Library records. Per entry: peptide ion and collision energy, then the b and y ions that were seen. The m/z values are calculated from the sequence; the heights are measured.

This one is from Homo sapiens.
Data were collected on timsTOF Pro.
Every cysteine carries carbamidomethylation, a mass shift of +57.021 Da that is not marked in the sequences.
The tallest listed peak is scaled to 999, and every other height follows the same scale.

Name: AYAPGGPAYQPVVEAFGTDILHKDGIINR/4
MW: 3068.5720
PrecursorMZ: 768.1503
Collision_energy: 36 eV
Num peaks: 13
306.145 703 b3
476.770 999 y8++
697.891 449 y12++
726.402 467 y13++
799.936 497 y14++
815.473 367 y7
835.455 556 y15++
899.976 431 y16++
949.510 438 y17++
952.532 301 y8
976.452 154 b10
1047.571 775 y19++
1178.700 414 y10

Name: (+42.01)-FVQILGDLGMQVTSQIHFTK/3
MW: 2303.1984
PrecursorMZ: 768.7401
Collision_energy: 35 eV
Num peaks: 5
532.288 192 y4
645.372 347 y5
831.419 999 y15++
887.961 571 y16++
944.503 310 y17++

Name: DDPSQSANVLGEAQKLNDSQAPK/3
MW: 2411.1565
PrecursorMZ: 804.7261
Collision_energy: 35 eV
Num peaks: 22
328.114 534 b3
415.146 617 b4
530.293 267 y5
543.205 999 b5
564.804 429 y10++
600.323 120 y11++
630.237 361 b6
664.844 669 y12++
693.355 513 y13++
749.897 544 y14++
759.363 194 y7
799.431 167 y15++
827.408 434 b16++
856.452 596 y16++
872.447 377 y8
891.971 497 y17++
914.385 502 b9
935.487 350 y18++
999.516 680 y19++
1000.542 371 y9
1043.032 460 y20++
1091.559 230 y21++

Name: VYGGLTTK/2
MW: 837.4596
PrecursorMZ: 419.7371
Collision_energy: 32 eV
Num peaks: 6
248.160 988 y2
349.208 670 y3
462.292 693 y4
519.314 749 y5
576.335 999 y6
739.398 942 y7